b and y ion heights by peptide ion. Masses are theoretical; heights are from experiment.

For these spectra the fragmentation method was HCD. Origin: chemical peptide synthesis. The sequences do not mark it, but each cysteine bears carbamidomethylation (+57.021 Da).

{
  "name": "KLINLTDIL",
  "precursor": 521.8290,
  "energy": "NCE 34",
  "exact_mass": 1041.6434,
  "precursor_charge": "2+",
  "peaks": [[132.102, 57, "y1+"], [242.186, 3, "b2+"], [245.186, 10, "y2+"], [342.226, 2, "b6++"], [355.270, 14, "b3+"], [399.740, 1, "b7++"], [469.313, 7, "b4+"], [582.397, 13, "b5+"], [683.445, 6, "b6+"], [798.472, 100, "b7+"], [911.556, 28, "b8+"]]
}

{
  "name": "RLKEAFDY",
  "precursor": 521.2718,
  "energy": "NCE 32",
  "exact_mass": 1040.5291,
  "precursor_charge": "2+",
  "peaks": [[182.081, 41, "y1+"], [264.169, 2, "b4++"], [270.192, 8, "b2+"], [297.108, 48, "y2+"], [299.687, 10, "b5++"], [373.221, 22, "b6++"], [398.287, 15, "b3+"], [430.735, 100, "b7++"], [444.177, 4, "y3+"], [527.330, 26, "b4+"], [598.367, 38, "b5+"], [745.436, 46, "b6+"], [860.462, 44, "b7+"]]
}

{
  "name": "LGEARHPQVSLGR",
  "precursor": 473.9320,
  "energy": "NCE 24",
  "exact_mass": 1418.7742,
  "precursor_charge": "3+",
  "peaks": [[171.113, 4, "b2+"], [300.155, 1, "b3+"], [332.680, 5, "b6++"], [345.224, 1, "y3+"], [378.722, 100, "y7++"], [381.206, 1, "b7++"], [432.257, 11, "y4+"], [445.236, 14, "b8++"], [447.251, 1, "y8++"], [494.770, 5, "b9++"], [525.302, 3, "y9++"], [527.294, 5, "b5+"], [531.325, 21, "y5+"], [538.286, 1, "b10++"], [560.820, 12, "y10++"], [625.342, 14, "y11++"], [653.852, 47, "y12++"], [659.383, 5, "y6+"], [664.353, 47, "b6+"], [756.436, 3, "y7+"]]
}